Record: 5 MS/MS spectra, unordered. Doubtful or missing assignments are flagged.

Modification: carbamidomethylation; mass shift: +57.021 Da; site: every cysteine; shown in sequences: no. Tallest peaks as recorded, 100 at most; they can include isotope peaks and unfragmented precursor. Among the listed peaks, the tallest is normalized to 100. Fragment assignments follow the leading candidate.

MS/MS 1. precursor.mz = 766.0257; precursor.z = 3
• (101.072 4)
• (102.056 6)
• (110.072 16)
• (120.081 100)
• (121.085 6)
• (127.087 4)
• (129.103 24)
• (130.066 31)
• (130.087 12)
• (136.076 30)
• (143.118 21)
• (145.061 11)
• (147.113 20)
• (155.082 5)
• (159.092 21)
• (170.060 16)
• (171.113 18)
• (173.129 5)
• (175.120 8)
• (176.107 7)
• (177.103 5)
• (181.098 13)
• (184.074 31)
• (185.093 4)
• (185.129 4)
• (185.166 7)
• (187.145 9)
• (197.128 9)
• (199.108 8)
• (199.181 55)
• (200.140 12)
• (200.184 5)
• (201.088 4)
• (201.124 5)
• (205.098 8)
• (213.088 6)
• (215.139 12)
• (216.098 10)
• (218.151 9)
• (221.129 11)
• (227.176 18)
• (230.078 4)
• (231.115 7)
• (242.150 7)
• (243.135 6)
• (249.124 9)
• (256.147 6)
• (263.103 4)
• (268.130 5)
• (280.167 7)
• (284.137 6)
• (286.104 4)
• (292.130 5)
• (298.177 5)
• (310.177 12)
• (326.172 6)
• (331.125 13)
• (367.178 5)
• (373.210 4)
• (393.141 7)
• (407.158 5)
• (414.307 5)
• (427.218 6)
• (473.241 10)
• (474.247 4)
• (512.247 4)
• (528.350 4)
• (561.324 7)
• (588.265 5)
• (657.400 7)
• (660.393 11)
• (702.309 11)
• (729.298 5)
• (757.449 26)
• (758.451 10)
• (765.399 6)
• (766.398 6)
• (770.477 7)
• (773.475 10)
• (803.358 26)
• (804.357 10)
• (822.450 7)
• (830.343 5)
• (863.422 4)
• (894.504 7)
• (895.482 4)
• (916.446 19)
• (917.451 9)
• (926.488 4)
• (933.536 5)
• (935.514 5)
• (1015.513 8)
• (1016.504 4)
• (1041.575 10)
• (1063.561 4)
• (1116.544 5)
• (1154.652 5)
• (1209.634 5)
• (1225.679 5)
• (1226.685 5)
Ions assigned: none made
Assignment: none found
Measured neutral mass: 2295.055 Da

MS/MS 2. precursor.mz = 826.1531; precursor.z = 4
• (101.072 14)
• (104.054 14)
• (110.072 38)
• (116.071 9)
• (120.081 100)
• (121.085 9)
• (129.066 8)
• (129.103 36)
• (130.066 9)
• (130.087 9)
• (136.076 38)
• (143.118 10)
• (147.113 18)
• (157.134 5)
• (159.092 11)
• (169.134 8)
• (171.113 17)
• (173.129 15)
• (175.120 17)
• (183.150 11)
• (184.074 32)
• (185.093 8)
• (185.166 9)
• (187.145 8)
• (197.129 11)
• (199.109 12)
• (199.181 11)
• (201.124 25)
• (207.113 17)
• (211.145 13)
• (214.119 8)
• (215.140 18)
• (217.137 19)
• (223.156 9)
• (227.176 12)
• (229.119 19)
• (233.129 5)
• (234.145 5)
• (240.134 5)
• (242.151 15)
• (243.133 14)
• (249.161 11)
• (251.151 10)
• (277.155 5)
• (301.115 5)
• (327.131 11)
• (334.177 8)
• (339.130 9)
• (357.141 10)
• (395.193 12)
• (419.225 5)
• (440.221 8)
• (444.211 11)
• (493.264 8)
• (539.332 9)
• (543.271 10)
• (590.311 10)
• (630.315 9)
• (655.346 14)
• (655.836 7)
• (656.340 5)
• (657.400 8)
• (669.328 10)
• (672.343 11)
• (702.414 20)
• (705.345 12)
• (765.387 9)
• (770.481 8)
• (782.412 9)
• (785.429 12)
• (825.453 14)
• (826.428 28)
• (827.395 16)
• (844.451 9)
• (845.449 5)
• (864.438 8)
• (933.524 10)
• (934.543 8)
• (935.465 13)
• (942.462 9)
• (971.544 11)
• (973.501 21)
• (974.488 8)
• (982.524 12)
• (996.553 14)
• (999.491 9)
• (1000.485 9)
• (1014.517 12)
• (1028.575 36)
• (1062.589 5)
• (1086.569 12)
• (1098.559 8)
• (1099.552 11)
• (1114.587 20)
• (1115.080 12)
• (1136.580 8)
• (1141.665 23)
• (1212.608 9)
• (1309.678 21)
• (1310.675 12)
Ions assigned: none made
Assignment: no reliable match
Measured neutral mass: 3300.583 Da

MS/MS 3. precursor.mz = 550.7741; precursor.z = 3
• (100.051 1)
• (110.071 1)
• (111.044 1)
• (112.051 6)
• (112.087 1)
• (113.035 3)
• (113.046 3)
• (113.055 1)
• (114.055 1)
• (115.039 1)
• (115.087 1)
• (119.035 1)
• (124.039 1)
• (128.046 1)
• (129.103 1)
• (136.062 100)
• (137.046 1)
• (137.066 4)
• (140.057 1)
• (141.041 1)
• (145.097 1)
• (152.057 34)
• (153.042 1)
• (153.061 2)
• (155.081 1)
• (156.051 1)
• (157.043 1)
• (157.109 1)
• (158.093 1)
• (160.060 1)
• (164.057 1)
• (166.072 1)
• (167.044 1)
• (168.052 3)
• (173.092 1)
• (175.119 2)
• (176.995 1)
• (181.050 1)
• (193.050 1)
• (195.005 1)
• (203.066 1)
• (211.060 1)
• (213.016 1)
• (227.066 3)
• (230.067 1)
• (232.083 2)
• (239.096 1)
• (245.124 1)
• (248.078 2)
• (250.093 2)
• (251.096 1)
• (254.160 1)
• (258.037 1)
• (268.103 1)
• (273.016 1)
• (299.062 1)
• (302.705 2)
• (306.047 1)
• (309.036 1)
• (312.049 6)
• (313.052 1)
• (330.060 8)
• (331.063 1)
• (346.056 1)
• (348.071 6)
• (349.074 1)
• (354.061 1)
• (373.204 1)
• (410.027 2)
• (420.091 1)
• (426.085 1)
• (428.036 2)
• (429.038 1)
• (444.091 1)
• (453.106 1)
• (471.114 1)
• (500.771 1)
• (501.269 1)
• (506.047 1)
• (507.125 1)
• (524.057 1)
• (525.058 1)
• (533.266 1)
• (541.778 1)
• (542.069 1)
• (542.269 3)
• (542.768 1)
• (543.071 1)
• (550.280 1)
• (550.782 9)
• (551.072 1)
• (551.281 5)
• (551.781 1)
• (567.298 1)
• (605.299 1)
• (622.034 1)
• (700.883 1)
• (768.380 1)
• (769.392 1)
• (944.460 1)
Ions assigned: none made
Assignment: no confident match
Measured neutral mass: 1649.300 Da

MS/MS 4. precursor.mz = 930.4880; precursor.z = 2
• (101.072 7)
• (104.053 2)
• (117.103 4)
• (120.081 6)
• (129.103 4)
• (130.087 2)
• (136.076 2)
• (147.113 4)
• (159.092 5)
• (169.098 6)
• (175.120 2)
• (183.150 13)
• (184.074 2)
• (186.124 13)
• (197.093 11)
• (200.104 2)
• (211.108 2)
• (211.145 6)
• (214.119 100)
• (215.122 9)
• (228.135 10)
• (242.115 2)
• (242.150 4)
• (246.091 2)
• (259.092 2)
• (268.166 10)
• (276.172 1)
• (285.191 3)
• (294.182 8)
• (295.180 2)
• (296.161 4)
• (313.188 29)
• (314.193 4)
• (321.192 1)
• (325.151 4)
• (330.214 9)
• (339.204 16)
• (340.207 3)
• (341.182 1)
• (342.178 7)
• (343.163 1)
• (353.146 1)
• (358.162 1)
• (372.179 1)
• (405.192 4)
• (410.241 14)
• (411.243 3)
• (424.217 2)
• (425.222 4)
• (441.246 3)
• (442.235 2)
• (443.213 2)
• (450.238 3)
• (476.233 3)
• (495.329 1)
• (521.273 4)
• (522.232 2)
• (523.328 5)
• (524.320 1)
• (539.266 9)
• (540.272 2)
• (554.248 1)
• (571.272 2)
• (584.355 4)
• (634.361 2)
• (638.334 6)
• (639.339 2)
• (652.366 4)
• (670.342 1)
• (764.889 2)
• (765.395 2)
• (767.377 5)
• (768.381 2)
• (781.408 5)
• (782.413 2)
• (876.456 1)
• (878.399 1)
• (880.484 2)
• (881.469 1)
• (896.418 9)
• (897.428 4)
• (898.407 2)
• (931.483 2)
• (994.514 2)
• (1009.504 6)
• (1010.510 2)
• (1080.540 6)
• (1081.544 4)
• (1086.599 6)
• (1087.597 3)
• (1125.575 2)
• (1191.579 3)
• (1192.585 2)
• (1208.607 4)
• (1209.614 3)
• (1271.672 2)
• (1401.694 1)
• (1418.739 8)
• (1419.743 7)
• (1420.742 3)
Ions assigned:
- y1 +K, 147.113
- y2 +F, 294.182
- y3 +M, 425.222
- y4 +N, 539.266
- y5 +V, 638.334
- y6 +E, 767.377
- y7 +E, 896.418
- y8 +I, 1009.504
- y9 +A, 1080.540
- y10 +Q, 1208.607
- y12 +PI, 1418.739
- b2 +VN, 214.119
- b3 +V, 313.188
- b4 +Q, 441.246
- y1-18, 129.103
- y1-17, 130.087
- y2-18, 276.172
- y10-17, 1191.579
- y13-18^2, 764.889
- y13-17^2, 765.395
- b2-17, 197.093
- b3-18, 295.180
- b3-17, 296.161
- b4-17, 424.217
- b5-17, 521.273
- b6-17, 634.361
- a2, 186.124
- a3, 285.191
- internal PI-28, 183.150
- internal QA, 200.104
- internal PI, 211.145
- internal VQ, 228.135
- internal IQ, 242.150
- internal NM, 246.091
- internal EE, 259.092
- internal EVN-18, 325.151
- internal QPI, 339.204
- internal NVQ, 342.178
- internal EVN, 343.163
- internal EEV, 358.162
- internal IEE, 372.179
- internal PIQA, 410.241
- internal AIEE, 443.213
- internal PIQAI, 523.328
- internal PIQAIE, 652.366
- immonium Q, 101.072
- immonium M, 104.053
- immonium F, 120.081
- b2 13C, 215.122
- b3 13C, 314.193
- internal QPI 13C, 340.207
- internal PIQA 13C, 411.243
- y4 13C, 540.272
- y5 13C, 639.339
- y6 13C, 768.381
- y7 13C, 897.428
- y8 13C, 1010.510
- y9 13C, 1081.544
- y10-17 13C, 1192.585
- y10 13C, 1209.614
- y12 13C, 1419.743
- y12 13C2, 1420.742
Assignment: VNVQPIQAIEEVNMFK with an M+1 precursor, 90%
Mods: none; Calculated mass: 1857.9659 Da; Matched intensity: 80%; Measured neutral mass: 1858.961 Da (M+1 peak); Residues the ladder does not order: V1-N2, P5-I6

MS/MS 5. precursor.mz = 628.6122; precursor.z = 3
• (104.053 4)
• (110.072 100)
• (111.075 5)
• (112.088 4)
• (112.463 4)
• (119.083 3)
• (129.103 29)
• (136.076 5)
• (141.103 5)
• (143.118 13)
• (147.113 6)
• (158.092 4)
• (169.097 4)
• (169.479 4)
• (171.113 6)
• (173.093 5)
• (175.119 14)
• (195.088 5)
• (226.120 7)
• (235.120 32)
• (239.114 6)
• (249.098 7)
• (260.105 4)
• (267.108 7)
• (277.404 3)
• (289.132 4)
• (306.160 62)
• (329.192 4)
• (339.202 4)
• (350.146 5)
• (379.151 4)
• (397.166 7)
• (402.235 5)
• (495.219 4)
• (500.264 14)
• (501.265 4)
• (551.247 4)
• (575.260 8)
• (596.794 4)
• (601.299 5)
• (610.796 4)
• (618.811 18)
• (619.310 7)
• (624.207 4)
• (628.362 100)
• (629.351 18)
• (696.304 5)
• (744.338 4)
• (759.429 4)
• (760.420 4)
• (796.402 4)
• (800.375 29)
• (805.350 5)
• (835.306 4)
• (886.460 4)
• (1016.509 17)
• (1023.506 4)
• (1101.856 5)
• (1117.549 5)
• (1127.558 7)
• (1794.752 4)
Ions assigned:
- y1 +R, 175.119
- y2 +M, 306.160
- y5 +GPD, 575.260
- y7 +PQ, 800.375
- y13^2, 744.338
- b2 +MQ, 260.105
- b3 +H, 397.166
- y1-17, 158.092
- y2-17, 289.132
- b3-18, 379.151
- internal PQ, 226.120
- internal HP, 235.120
- internal PQGPD, 495.219
- immonium M, 104.053
- immonium H, 110.072
- immonium R-17, 112.088
- immonium H 13C, 111.075
Assignment: MQHPHMGQHPQGPDMR, 90%
Mods: none; Calculated mass: 1882.8138 Da; Matched intensity: 44%; Taxon: Neurospora crassa; Measured neutral mass: 1882.815 Da; Residues the ladder does not order: M1-Q2, P4-H9, P10-Q11, G12-D14

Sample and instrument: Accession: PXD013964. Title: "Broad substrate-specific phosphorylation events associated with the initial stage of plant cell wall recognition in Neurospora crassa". The biological material was derived from Neurospora crassa. The study asks how Neurospora crassa changes protein phosphorylation in the first minutes after sensing plant cell wall-related sugars. Sucrose-grown wild-type mycelium was starved briefly, then shifted for 2 min to D-galacturonic acid plus L-rhamnose, D-glucose, D-xylose, cellobiose or glucomannodextrins, or kept for 1 h without carbon, with 4 biological replicates. Global proteome and IMAC-enriched phosphoproteome were measured label-free. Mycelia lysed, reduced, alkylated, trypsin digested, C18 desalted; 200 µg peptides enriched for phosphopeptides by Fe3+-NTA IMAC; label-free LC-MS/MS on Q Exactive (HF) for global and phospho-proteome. The protease used was trypsin.